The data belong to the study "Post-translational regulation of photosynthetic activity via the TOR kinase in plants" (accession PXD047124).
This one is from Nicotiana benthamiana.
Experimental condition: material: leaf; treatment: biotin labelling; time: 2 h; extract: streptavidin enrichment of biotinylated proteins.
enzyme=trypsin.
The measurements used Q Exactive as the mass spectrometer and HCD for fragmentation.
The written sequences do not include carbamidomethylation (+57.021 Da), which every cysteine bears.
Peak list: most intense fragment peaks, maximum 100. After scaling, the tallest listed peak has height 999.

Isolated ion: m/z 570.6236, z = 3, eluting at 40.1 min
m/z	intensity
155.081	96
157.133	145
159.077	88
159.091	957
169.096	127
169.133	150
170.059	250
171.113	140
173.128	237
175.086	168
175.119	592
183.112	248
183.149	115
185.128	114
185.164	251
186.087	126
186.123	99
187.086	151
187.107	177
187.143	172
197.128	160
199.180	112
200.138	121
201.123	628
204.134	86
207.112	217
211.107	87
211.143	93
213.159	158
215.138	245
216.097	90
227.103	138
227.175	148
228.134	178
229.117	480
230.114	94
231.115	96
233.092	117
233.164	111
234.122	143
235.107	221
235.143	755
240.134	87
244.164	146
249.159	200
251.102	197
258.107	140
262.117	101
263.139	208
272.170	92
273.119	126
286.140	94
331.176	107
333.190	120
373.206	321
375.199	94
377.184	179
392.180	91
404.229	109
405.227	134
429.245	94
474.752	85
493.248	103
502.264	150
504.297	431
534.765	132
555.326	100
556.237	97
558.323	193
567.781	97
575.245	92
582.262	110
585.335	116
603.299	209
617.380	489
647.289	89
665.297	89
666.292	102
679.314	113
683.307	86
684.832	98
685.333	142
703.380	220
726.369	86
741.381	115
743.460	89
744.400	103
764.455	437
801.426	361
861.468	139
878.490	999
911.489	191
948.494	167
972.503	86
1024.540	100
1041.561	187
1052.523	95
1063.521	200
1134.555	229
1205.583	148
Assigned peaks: 373.21 y3 +PEK, 187.11 y3^2+, 558.32 y5 +GK, 744.40 y6 +W, 801.43 y7 +G, 948.49 y8 +F, 474.75 y8^2+, 1063.52 y9 +D, 1134.56 y10 +A, 567.78 y10^2+, 1205.58 y11 +A, 603.30 y11^2+, 684.83 y12^2+ +Y, 741.38 y13^2+ +L, 229.12 b2 +LD, 211.11 b2-H2O, 201.12 a2, 258.11 internal AAD, 392.18 internal DLY, 159.09 W immonium, 685.33 y12^2+ isotope
Proposed sequence: LDLYAADFGWGKPEK
Confidence: confident
Mods: none; Elemental formula: C81H116N18O23; Share of listed intensity explained: 27%; Precursor neutral mass: 1708.849 Da; Residues the ladder does not order: L1-D2, G11-K12, P13-K15
Looks chimeric with: VYNFIVMVR (2+), giving 175.12 y1, 263.14 b2, 405.23 y3, 504.30 y4, 617.38 y5, 878.49 y7